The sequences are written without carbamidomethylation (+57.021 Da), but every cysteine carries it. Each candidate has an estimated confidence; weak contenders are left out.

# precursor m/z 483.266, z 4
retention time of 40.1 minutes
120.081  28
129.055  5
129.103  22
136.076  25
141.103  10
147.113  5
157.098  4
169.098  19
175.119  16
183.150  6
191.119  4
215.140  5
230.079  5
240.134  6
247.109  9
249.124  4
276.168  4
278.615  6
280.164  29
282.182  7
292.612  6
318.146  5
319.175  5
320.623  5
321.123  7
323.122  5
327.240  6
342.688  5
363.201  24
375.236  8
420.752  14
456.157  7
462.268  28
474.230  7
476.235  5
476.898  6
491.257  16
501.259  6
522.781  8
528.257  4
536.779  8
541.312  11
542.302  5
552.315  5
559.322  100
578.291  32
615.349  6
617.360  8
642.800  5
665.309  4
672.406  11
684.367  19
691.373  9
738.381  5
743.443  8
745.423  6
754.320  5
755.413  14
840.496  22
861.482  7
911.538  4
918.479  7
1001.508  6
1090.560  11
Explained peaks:
* 175.119 = y1
* 375.236 = y3
* 462.268 = y4
* 559.322 = y5
* 280.164 = y5^2
* 672.406 = y6
* 743.443 = y7
* 840.496 = y8
* 420.752 = y8^2
* 911.538 = y9
* 738.381 = y14^2
* 327.240 = b3
* 684.367 = b6
* 342.688 = b6^2
* 755.413 = b7
* 918.479 = b8
* 1090.560 = b10
* 541.312 = y5-18
* 552.315 = b5-17
* 276.168 = b5-18^2
* 1001.508 = b9-18
* 501.259 = b9-18^2
* 536.779 = b10-18^2
* 141.103 = internal AP-28
* 169.098 = internal AP
* 230.079 = internal ND
* 240.134 = internal APA
* 282.182 = internal PAL
* 136.076 = Y immonium
Possible identities:
* KVVQNDAYTAPALPSSIR, probability 0.99
Modified residues: none; Molecular formula: C85H140N24O27; Monoisotopic mass: 1929.0320 Da; Share of listed intensity explained: 58%; Bond coverage: 13 of 17

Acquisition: Species sampled: Homo sapiens. Ion dissociation was performed by HCD.